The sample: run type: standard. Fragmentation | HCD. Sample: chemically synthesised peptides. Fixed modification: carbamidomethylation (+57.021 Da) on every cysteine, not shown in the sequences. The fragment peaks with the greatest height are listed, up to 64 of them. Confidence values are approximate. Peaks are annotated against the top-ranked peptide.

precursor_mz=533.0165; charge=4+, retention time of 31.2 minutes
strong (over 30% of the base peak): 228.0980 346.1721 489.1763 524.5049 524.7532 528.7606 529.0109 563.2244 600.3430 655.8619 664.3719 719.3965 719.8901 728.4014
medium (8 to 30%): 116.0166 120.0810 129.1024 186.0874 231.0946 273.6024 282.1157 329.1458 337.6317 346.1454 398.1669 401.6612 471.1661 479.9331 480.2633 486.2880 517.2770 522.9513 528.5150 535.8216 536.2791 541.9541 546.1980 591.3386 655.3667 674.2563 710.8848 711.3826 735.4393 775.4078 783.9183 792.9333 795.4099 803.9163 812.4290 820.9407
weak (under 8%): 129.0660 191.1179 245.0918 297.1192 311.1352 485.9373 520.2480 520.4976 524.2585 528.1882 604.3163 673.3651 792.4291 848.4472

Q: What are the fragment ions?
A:
735.4393	y6
486.2880	y8++
535.8216	y9++
600.3430	y10++
664.3719	y11++
728.4014	y12++
485.9373	y12+++
792.4291	y13++
820.9407	y14++
329.1458	b4
489.1763	b5
546.1980	b6
674.2563	b7
129.1024	y1-H2O
591.3386	y10-H2O++
655.3667	y11-H2O++
655.8619	y11-NH3++
719.3965	y12-H2O++
719.8901	y12-NH3++
783.9183	y13-NH3++
812.4290	y14-NH3++
311.1352	b4-H2O
471.1661	b5-H2O
528.1882	b6-H2O
528.5150	p-H2O++++
528.7606	p-NH3++++
186.0874	int GQ
120.0810	immonium F
529.0109	p-NH3++++ isotope
792.9333	y13++ isotope

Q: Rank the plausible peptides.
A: PGSSCGQQQEVHVAEKLFK - secure, 99%

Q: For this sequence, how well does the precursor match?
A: The expected m/z is 533.0166, making the error -0.1 ppm.

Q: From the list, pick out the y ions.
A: y6, y8, y9, y10, y11, y12, y13 and y14.